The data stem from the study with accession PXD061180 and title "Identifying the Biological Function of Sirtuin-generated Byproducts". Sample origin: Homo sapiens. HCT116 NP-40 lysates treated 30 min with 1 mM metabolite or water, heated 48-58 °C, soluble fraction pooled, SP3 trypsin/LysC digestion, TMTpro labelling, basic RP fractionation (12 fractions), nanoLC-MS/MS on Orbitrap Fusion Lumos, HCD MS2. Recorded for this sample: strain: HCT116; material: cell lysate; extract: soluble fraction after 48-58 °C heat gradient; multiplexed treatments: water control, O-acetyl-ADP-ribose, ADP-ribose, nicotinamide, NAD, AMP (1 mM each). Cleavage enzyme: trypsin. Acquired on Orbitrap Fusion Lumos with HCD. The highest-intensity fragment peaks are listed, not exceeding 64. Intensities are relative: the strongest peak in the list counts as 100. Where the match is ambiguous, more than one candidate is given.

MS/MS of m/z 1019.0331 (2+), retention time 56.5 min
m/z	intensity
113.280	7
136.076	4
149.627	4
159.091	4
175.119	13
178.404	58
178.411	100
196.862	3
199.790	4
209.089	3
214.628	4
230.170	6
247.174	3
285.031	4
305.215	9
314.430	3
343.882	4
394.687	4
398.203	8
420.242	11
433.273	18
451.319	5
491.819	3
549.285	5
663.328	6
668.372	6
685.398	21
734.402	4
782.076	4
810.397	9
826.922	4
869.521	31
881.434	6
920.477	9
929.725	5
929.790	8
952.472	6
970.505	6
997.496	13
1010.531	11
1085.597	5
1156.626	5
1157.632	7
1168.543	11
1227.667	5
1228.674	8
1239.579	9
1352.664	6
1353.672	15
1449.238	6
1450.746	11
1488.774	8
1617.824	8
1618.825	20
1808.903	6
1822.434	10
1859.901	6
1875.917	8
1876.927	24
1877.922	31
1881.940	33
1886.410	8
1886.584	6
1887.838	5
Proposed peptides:
#1 (+304.21)-DENFAATDAIPSNVLR (prob. 0.99)
Formula: C82[13C]7H142N22[15N]2O30; Theoretical neutral mass: 2036.0499 Da; Matched intensity: 27%; Bonds covered: 10 of 15; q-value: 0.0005; Protein's organism: Homo sapiens; Measured neutral mass: 2036.052 Da; Residues the ladder does not order: T7-D8, P11-L15
Fragment ions:
  175.119 y1
  685.398 y6
  869.521 y8
  1085.597 y10
  1156.626 y11
  1227.667 y12
  1488.774 y14
  1617.824 y15
  420.242 b1
  549.285 b2
  663.328 b3
  810.397 b4
  881.434 b5
  952.472 b6
  1168.543 b8
  1239.579 b9
  1352.664 b10
  668.372 y6-NH3
  398.203 internal PSNV
  305.215 cleaved tag